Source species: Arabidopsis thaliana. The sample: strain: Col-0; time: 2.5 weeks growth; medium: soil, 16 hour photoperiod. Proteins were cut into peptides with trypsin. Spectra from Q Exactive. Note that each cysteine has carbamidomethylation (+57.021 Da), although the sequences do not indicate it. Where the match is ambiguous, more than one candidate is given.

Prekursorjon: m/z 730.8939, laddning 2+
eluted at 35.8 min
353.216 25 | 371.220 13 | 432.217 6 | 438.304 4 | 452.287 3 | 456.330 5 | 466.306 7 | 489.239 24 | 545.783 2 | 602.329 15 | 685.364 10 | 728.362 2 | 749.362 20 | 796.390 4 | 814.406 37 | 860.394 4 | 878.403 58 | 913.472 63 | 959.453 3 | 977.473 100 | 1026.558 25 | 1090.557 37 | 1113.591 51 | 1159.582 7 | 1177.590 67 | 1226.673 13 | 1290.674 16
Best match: VALSIVEM(ox)LGQER, probability 0.99
Mods: oxidation on M8
Elemental formula: C62H109N17O21S
Precursor error: +1.9 ppm
Matched intensity: 95%
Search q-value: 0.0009
Annotated peaks: 353.216: b4-18; 432.217: y3; 466.306: b5-18; 489.239: y4; 545.783: y9^2+; 602.329: y5; 685.364: y6-64; 749.362: y6; 814.406: y7-64; 860.394: y7-18; 878.403: y7; 913.472: y8-64; 977.473: y8; 1026.558: y9-64; 1090.557: y9; 1113.591: y10-64; 1159.582: y10-18; 1177.590: y10; 1226.673: y11-64; 1290.674: y11